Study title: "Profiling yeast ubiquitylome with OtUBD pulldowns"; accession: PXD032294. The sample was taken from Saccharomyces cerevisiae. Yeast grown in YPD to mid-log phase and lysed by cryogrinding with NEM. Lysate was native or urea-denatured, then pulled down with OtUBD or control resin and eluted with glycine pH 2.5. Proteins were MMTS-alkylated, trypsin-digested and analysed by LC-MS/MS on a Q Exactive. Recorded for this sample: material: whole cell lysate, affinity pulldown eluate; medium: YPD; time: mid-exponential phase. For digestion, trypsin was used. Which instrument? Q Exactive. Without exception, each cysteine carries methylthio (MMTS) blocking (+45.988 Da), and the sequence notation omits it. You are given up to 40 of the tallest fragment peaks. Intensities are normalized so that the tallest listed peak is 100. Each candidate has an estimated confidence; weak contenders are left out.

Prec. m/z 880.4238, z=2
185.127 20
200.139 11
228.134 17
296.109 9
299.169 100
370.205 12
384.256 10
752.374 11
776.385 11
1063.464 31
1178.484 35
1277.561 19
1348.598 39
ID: IANIAVDGDDDNGTNKK
Confidence: 90%
Competing matches: none
Modifications: none
Elemental formula: C71H118N22O30
Calculated monoisotopic mass: 1758.8384 Da
Intensity explained: 91%
Cleavages seen: 7 of 16
Measured neutral mass: 1758.833 Da
Interpreted peaks:
299.169 → b3
1348.598 → y13
1178.484 → y11
1063.464 → y10
185.127 → b2
1277.561 → y12
228.134 → NI internal
370.205 → ANIA internal
200.139 → NI-CO internal
776.385 → y7